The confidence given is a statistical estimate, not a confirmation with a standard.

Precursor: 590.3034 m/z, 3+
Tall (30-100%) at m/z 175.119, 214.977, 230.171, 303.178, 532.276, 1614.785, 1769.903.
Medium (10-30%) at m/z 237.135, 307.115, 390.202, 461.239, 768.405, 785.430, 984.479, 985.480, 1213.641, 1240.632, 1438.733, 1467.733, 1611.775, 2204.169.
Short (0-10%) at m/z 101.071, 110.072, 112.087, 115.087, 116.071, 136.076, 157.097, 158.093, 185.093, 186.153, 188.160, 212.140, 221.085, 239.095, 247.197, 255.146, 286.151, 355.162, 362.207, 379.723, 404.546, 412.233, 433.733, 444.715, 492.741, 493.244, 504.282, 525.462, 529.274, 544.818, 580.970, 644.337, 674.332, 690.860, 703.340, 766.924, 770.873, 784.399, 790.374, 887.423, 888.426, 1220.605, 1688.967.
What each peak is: y1 175.119; y2 303.178; y4 529.274; y6 703.340; y7 790.374; y8 887.423; y9 984.479; y9^2 492.741; b1 390.202; b2 461.239; b3 532.276; b5 785.430; b10 1240.632; y1-17 158.093; y2-17 286.151; y11-17 1220.605; b5-17 768.405; a1 362.207; a3 504.282; internal PEQ 355.162; immonium Q 101.071; immonium R-17 112.087; cleaved tag 230.171; y9+i 985.480
Candidates: {"[TMT6plex]-C[Carbamidomethyl]AAPRPPSSSPEQR": "99%"}
Modifications: a TMT 6/10/11-plex tag on the N-terminus and carbamidomethylation on C1
Elemental formula: C70[13C]4H122N23[15N]O24S
Precursor mass error: -0.3 ppm
Share of listed intensity explained: 41%
Backbone bonds with an ion: 10 of 13
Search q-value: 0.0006
Order taken from the database: P4-R5, P11-E12

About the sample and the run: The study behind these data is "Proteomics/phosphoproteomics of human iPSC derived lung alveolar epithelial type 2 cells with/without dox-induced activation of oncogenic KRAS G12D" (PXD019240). Sample from Homo sapiens. Recorded for this sample: strain: iPSC line with NKX2-1 GFP and SFTPC tdTomato reporters; material: iPSC-derived alveolar epithelial type 2 cells; genotype: doxycycline-inducible KRAS G12D in AAVS1; extract: whole proteome; tmt mix: doxycycline vs vehicle. Protein digestion was performed with trypsin. For these measurements the instrument was Q Exactive HF-X. Peaks come from MaxQuant's processed lists, in which most multiply charged fragments are given as 1+.